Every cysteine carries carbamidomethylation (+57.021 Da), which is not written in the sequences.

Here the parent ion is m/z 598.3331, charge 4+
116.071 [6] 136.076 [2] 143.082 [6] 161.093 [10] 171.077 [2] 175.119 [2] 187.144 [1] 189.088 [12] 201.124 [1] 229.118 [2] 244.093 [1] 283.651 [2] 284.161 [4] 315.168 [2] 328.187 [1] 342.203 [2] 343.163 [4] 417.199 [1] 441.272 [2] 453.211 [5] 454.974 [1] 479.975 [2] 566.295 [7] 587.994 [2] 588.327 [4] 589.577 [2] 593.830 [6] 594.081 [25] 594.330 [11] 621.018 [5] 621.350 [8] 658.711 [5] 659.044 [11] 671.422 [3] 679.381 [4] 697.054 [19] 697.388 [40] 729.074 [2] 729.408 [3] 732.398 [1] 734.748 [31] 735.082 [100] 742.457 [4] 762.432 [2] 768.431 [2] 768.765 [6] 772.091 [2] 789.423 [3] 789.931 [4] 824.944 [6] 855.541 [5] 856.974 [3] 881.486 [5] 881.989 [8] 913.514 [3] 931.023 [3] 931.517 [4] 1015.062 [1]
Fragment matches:
697.388	y18³⁺ M+1
734.748	y19³⁺
594.081	precursor-NH3⁴⁺
697.054	y18³⁺
189.088	b2
594.330	precursor-NH3⁴⁺ M+1
161.093	a2
621.350	y16³⁺ M+1
881.989	y15²⁺ M+1
566.295	y4
593.830	precursor-H2O⁴⁺
824.944	y14²⁺
453.211	y3
658.711	y17³⁺
621.018	y16³⁺
881.486	y15²⁺
679.381	y5
588.327	y15³⁺ M+1
284.161	b3-H2O
931.517	y16²⁺ M+1
789.931	y13²⁺ M+1
789.423	y13²⁺
931.023	y16²⁺
175.119	y1
768.431	y20³⁺
441.272	int. LDIV
587.994	y15³⁺
283.651	y4²⁺
315.168	int. LNS
171.077	b2-H2O
136.076	imm Y
342.203	int. LDI
732.398	y12²⁺
328.187	int. DIV
417.199	b4
Candidate peptides:
- STLDIVLANKDRLNSAIIYDR (99%)
Calculated mass: 2389.2965 Da
Share of listed intensity explained: 59%
Source protein: Ribonucleoside-diphosphate reductase large subunit (RRM1, P23921)
Location: 119-139
Organism: Homo sapiens
Measured neutral mass: 2389.303 Da
Residues whose order the peaks leave open: K10-A16, Y19-D20

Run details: organism=Homo sapiens. The peptides result from digestion with trypsin. MS/MS fragmentation: HCD.